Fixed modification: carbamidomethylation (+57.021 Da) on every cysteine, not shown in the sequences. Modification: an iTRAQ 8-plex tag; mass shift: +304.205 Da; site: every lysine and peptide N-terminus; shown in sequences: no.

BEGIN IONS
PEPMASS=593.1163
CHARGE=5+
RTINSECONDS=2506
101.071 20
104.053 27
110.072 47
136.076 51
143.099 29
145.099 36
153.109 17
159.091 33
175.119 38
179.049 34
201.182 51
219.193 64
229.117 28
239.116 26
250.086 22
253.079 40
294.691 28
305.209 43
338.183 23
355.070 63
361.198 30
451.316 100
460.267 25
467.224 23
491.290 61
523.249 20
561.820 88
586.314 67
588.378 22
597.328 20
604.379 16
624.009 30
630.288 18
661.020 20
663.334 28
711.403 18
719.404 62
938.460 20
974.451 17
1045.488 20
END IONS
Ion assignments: Imm-Q = 101.071, Imm-M = 104.053, Imm-H = 110.072, Imm-Y = 136.076, Imm-W = 159.091, y2²⁺ = 294.691, y1 = 451.316, b1 = 491.290, y9³⁺ = 586.314, y2 = 588.378, b2 = 604.379, y10³⁺ = 624.009, b3 = 719.404
Proposed peptide: WLDMNQLGEKEEYEHK [highly likely, 90%]
Formula: C111[13C]21H205N32[15N]3O39S
Theoretical neutral mass: 2960.5470 Da
Share of listed intensity explained: 40%
Cleavages seen: 7 of 15
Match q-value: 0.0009
Stretches of unproven order: M4-Q6, G8-E14

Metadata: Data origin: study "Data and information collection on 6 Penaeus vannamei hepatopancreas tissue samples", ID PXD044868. Sample: Penaeus vannamei. Sample details: material: hepatopancreas; treatment: white spot syndrome virus infection; time: 12 h post infection. Protease: trypsin. Measurements were performed with Q Exactive HF as the instrument.